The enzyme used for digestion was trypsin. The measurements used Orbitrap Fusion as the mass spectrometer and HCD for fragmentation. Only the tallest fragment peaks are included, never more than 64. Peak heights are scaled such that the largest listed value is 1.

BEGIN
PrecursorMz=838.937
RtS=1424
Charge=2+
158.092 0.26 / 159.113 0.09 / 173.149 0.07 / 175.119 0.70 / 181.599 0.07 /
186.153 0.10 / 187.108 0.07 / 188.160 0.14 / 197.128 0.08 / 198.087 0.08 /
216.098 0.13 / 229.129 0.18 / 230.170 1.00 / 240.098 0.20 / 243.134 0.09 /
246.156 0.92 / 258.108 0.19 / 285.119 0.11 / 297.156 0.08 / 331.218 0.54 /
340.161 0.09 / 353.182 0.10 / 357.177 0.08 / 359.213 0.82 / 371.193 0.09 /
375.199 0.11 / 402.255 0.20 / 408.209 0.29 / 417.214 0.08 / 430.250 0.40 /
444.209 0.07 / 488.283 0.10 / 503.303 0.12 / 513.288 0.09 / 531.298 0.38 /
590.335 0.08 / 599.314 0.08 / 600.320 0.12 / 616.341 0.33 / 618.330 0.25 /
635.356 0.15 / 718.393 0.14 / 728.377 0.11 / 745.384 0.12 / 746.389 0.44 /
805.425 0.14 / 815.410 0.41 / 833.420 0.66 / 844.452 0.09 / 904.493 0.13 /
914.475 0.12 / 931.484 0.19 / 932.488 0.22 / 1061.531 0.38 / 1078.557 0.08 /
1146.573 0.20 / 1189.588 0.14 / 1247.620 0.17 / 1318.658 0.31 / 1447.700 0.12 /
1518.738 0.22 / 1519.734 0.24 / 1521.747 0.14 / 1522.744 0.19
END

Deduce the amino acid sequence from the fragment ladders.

The precursor is at m/z 838.937, its charge is 2+, and its neutral mass is 1675.859 Da.

y ladder (C-terminus first), start = water + proton (19.018):
y1 175.119: +156.101 = R
y2 246.156: +71.037 = A
y3 375.199: +129.043 = E
y4 488.283: +113.084 = L/I
y5 616.341: +128.058 = Q
y6 745.384: +129.043 = E
y7 844.452: +99.068 = V
y8 931.484: +87.032 = S
y10 1146.573: +215.089 = perhaps N + T, or Q + S (order unknown)
y11 1247.620: +101.047 = T
y12 1318.658: +71.038 = A
Taking the last y ion from MH+ leaves 358.21 = E with the terminal +229.16

b ladder (N-terminus first), start = proton (1.007):
b1 359.213: +358.206 = E with the terminal +229.16
b2 430.250: +71.037 = A
b3 531.298: +101.048 = T
b4 618.330: +87.032 = S
b5 746.389: +128.059 = Q
b6 833.420: +87.031 = S
b7 932.488: +99.068 = V
b8 1061.531: +129.043 = E
b9 1189.588: +128.057 = Q

The matched sequence, [+229.1629]-EATSQSVEQLEAR, has a theoretical mass of 1675.858 Da. Note that the steps do not separate L from I.

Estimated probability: 99%
Assigned peaks: 175.119 y1, 246.156 y2, 375.199 y3, 488.283 y4, 616.341 y5, 745.384 y6, 844.452 y7, 931.484 y8, 1146.573 y10, 1247.620 y11, 1318.658 y12, 359.213 b1, 430.250 b2, 531.298 b3, 618.330 b4, 746.389 b5, 833.420 b6, 932.488 b7, 1061.531 b8, 1189.588 b9, 158.092 y1-17, 229.129 y2-17, 599.314 y5-17, 513.288 b3-18, 600.320 b4-18, 728.377 b5-18, 815.410 b6-18, 914.475 b7-18, 331.218 a1, 402.255 a2, 503.303 a3, 590.335 a4, 718.393 a5, 805.425 a6, 904.493 a7, 159.113 int(SV-28), 187.108 int(SV), 198.087 int(SQ-18), 216.098 int(SQ), 240.098 int(EQ-18), 243.134 int(LE), 258.108 int(EQ), 353.182 int(EQL-18), 357.177 int(VEQ), 371.193 int(EQL), 444.209 int(QSVE), 230.170 cleaved tag